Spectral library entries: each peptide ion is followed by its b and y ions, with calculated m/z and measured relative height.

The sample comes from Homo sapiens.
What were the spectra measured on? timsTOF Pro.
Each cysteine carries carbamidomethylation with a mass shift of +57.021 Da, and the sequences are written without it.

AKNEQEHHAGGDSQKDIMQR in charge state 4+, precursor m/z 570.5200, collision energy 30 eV
[662.329,999] y5; [547.302,711] y4; [503.261,580] y8²⁺;
[434.218,532] y3; [653.314,467] y12²⁺; [200.139,384] b2;
[617.796,384] y11²⁺; [286.145,345] b5²⁺; [314.182,345] b3;
[637.779,336] b12²⁺; [721.844,301] y13²⁺; [790.424,284] y6;
[589.285,266] y10²⁺; [745.324,266] b14²⁺; [1234.584,253] y11;
[443.225,244] b4; [487.726,236] b8²⁺; [303.178,227] y2;
[395.716,222] y6²⁺; [459.745,214] y7²⁺; [700.326,214] b6;
[837.385,209] b7; [681.295,205] b13²⁺; [866.885,201] b16²⁺;
[523.244,175] b9²⁺; [580.266,170] b11²⁺; [854.895,148] y15²⁺;
[571.283,126] b5; [1305.622,113] y12; [983.445,109] y17²⁺;
[918.483,100] y7; [988.948,92] b18²⁺; [974.444,48] b8;
[1005.515,48] y8

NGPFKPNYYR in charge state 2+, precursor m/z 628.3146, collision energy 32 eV
[712.341,999] y5; [987.505,287] y7; [269.124,283] b3;
[1084.557,222] y8; [840.436,207] y6; [544.288,188] b5;
[615.289,145] y4; [641.341,126] b6; [338.182,88] y2;
[416.193,61] b4; [501.246,42] y3; [918.447,42] b8

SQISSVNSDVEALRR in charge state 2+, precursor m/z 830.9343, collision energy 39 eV
[515.341,999] y4; [743.452,960] y6; [503.246,881] b5;
[644.384,881] y5; [416.214,685] b4; [1486.750,646] b14;
[1445.771,509] y13; [329.182,431] b3; [216.098,255] b2;
[803.389,215] b8; [602.314,196] b6; [1017.485,196] b10;
[1059.554,196] y9

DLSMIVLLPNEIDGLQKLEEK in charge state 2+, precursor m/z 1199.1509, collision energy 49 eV
[560.275,999] b5; [659.343,849] b6; [316.150,689] b3;
[772.427,649] b7; [447.191,440] b4; [1059.568,390] y9;
[885.511,360] b8; [1625.875,340] y14; [1453.761,260] b13;
[1512.790,240] y13; [944.541,130] y8; [518.282,100] y4;
[774.436,100] y6

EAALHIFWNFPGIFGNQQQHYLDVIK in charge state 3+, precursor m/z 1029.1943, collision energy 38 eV
[928.986,999] y16²⁺; [1351.187,615] y22²⁺; [1002.521,516] y17²⁺;
[750.440,461] y6; [887.499,428] y7; [635.351,395] b6;
[1059.542,285] y18²⁺; [782.420,252] b7; [522.267,241] b5;
[748.888,143] b13²⁺; [1226.116,143] y20²⁺

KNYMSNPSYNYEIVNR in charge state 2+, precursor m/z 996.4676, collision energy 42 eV
[738.324,999] b6; [388.230,787] y3; [835.377,787] b7;
[1586.727,636] y13; [907.463,620] y7; [501.314,575] y4;
[1254.611,333] y10

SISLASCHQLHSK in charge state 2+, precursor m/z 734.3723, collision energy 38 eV
[401.239,999] b4; [996.468,922] y8; [288.155,790] b3;
[234.145,746] y2; [1267.621,746] y11; [201.123,736] b2;
[1097.541,659] b10; [909.436,560] y7; [371.204,549] y3;
[1234.600,538] b11; [749.405,461] y6; [472.277,329] b5;
[559.309,318] b6; [856.398,318] b8; [984.457,318] b9;
[484.288,296] y4; [1067.505,296] y9; [612.346,220] y5

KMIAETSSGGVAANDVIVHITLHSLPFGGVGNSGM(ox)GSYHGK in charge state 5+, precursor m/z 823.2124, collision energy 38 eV
[373.227,999] b3; [444.264,543] b4; [1266.553,527] y13;
[296.148,496] y5²⁺; [1116.547,488] y22²⁺; [766.375,471] b16²⁺;
[566.787,464] b12²⁺; [648.310,464] y6; [822.917,464] b17²⁺;
[1273.176,464] b25²⁺; [1060.005,416] y21²⁺; [481.734,408] b10²⁺;
[662.291,408] y14²⁺; [905.440,408] b9; [674.354,400] b6;
[784.352,392] y16²⁺; [735.825,384] y15²⁺; [341.193,368] y3;
[761.386,352] b7; [555.735,336] y11²⁺; [962.461,336] b10;
[1234.611,328] y24²⁺; [872.451,312] b18²⁺; [1061.530,304] b11;
[1185.076,304] y23²⁺; [1209.532,304] y12; [602.306,288] b13²⁺;
[504.257,272] y4; [840.894,256] y17²⁺; [426.687,216] y8²⁺;
[716.840,208] b15²⁺; [1053.442,160] y10; [852.367,96] y8;
[884.410,96] y18²⁺; [1009.481,96] y20²⁺; [470.203,88] y9²⁺;
[573.307,88] b5; [939.399,88] y9; [848.418,80] b8

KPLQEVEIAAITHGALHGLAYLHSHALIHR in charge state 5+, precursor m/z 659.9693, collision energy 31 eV
[715.904,999] b13²⁺; [933.516,733] y17²⁺; [542.312,647] y9²⁺;
[623.844,604] y10²⁺; [824.451,604] b7; [485.770,568] y8²⁺;
[417.241,518] y7²⁺; [373.725,496] y6²⁺; [469.271,496] b8²⁺;
[412.729,446] b7²⁺; [504.790,439] b9²⁺; [609.383,431] y5;
[1008.572,424] b9; [596.340,381] b5; [467.298,374] b4;
[715.904,374] y12²⁺; [1079.609,352] b10; [425.262,345] y3;
[833.474,345] y7; [540.308,331] b10²⁺; [937.535,331] b8;
[1002.045,331] y18²⁺; [695.409,309] b6; [836.475,302] b16²⁺;
[1052.569,295] y19²⁺; [779.933,288] b15²⁺; [596.850,280] b11²⁺;
[659.362,280] y11²⁺; [744.415,280] y13²⁺; [746.442,259] y6;
[1107.108,244] b21²⁺; [970.533,223] y8; [1301.212,187] y24²⁺;
[538.346,172] y4; [744.414,172] b14²⁺; [647.374,151] b12²⁺;
[312.178,79] y2; [339.239,79] b3; [812.945,79] y14²⁺;
[933.515,79] b18²⁺; [348.208,72] b6²⁺

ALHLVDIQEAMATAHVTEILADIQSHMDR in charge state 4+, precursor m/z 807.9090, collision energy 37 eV
[322.187,999] b3; [773.336,691] y6; [534.340,683] b5;
[279.626,646] y4²⁺; [536.746,639] y9²⁺; [290.146,602] y2;
[387.172,580] y6²⁺; [501.227,573] y8²⁺; [649.367,543] b6;
[965.988,543] b18²⁺; [1090.589,529] b10; [918.457,500] y16²⁺;
[649.830,478] y11²⁺; [435.271,448] b4; [545.798,433] b10²⁺;
[645.277,419] y5; [1172.104,411] b22²⁺; [323.142,375] y5²⁺;
[443.714,367] y7²⁺; [1022.530,367] b19²⁺; [445.758,360] b8²⁺;
[850.943,345] b16²⁺; [558.245,338] y4; [801.409,338] b15²⁺;
[1001.447,316] y8; [593.288,309] y10²⁺; [714.351,294] y12²⁺;
[762.451,287] b7; [890.509,287] b8; [1234.089,287] y22²⁺;
[1427.695,279] y12; [1004.499,272] y18²⁺; [1348.144,235] y24²⁺;
[611.318,220] b11²⁺; [1070.020,206] y19²⁺; [1298.652,206] y11;
[421.186,184] y3; [1079.072,184] b20²⁺; [1170.060,184] y21²⁺;
[1290.631,184] y23²⁺; [697.361,176] b13²⁺; [968.981,176] y17²⁺;
[1114.591,169] b21²⁺; [646.837,162] b12²⁺; [1464.752,162] b14;
[764.875,88] y13²⁺; [1105.538,88] y20²⁺; [882.939,81] y15²⁺;
[886.420,81] y7; [510.280,73] b9²⁺; [1019.552,73] b9;
[1072.484,73] y9; [1185.568,73] y10

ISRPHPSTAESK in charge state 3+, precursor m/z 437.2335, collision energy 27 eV
[591.336,999] b5; [474.257,348] b9²⁺; [438.738,339] b8²⁺;
[357.224,321] b3; [360.182,268] y7²⁺; [234.145,245] y2;
[622.304,223] y6; [535.272,210] y5; [454.277,201] b4;
[688.389,192] b6; [598.805,152] y11²⁺; [947.506,147] b9;
[388.214,143] b7²⁺; [434.225,125] y4; [363.187,116] y3;
[1076.548,112] b10; [876.469,107] b8; [953.469,107] y9;
[719.357,103] y7